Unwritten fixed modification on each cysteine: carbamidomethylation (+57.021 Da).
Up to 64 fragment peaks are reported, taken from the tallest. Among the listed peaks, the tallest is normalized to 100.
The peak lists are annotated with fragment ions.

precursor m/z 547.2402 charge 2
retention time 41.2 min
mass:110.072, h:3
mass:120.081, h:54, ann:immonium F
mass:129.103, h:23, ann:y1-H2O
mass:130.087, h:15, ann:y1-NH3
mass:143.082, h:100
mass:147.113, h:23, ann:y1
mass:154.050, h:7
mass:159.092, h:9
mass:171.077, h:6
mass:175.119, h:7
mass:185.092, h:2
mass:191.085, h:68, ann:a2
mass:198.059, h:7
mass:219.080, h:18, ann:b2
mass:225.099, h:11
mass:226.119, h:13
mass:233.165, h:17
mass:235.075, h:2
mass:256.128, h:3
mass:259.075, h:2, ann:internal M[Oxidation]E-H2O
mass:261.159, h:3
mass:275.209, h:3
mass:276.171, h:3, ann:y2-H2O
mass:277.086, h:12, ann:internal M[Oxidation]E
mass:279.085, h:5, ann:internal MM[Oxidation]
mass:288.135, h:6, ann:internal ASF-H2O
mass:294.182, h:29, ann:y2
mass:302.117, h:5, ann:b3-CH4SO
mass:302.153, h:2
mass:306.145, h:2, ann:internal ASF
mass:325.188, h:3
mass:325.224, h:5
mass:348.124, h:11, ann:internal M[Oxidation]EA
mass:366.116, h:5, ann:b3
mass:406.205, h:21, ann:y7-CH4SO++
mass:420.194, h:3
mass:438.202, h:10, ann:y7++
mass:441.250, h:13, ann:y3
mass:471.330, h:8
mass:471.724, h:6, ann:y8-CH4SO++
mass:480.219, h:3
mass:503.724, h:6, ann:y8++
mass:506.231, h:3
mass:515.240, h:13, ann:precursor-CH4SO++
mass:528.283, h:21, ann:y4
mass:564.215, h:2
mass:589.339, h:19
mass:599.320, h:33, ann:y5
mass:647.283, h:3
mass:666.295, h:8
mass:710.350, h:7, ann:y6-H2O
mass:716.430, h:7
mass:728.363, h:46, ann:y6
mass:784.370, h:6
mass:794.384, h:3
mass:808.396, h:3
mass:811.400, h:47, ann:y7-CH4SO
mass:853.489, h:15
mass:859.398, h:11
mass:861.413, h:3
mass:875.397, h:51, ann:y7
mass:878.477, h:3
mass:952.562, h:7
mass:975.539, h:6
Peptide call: SMM[Oxidation]EASFFK
Certainty: near certain, 99%
Theoretical neutral mass: 1092.4620 Da
Mass error: +3.5 ppm
Explained intensity: 64%
From protein: Protein FAM216A (FAM216A, Q8WUB2)
Organism: Homo sapiens
Precursor neutral mass: 1092.466 Da
Stretches of unproven order: none

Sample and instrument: Material from Homo sapiens was analysed. The protein sample was treated with trypsin for digestion. Precursors were fragmented using HCD.